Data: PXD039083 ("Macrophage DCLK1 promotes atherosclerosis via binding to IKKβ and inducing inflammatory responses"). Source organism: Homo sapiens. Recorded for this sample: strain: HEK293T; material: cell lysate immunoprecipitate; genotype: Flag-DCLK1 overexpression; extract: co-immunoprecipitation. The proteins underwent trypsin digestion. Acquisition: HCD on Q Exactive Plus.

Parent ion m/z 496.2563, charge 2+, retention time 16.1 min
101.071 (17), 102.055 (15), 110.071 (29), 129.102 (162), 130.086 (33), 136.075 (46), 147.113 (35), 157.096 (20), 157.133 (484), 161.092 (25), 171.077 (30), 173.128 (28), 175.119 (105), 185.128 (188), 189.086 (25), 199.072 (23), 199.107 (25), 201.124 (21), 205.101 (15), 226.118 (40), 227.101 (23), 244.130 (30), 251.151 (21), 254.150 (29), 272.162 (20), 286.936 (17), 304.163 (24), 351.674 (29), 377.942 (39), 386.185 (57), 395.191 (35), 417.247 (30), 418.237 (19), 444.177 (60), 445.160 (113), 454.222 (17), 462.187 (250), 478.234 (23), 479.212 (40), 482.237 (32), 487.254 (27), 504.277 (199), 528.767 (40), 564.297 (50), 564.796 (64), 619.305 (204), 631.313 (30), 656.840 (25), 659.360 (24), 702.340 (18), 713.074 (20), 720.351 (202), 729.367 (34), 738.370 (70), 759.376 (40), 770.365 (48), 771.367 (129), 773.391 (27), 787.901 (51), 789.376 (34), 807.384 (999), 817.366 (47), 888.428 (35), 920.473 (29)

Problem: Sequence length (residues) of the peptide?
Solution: Residues: 9.

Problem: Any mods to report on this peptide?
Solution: No modification to report.

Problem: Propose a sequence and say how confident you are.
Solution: {"ALSTDSIER": "99%"}

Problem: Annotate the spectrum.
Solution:
ion	m/z
immonium E	102.055
a(2)	157.133
internal-ST-CO	161.092
internal-ST-H2O	171.077
internal-LS-CO	173.128
y(1)	175.119
b(2)	185.128
internal-ST	189.086
internal-LS	201.124
y(4)-NH3²⁺	244.130
b(3)-H2O	254.150
b(3)	272.162
y(2)	304.163
y(6)-H2O²⁺	351.674
y(7)-H2O²⁺	395.191
y(3)	417.247
p-H2O²⁺	487.254
y(4)	504.277
y(5)	619.305
y(6)-H2O	702.340
y(6)	720.351
y(7)-H2O	789.376
y(7)	807.384
y(8)	920.473

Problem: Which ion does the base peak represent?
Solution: m/z 807.384 is assigned as y(7), that is, the last 7 residues (STDSIER), charge 1+.

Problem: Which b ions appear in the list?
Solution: b2 and b3.

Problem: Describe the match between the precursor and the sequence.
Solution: Taking 496.2564 as the calculated m/z, the error equals -0.1 ppm.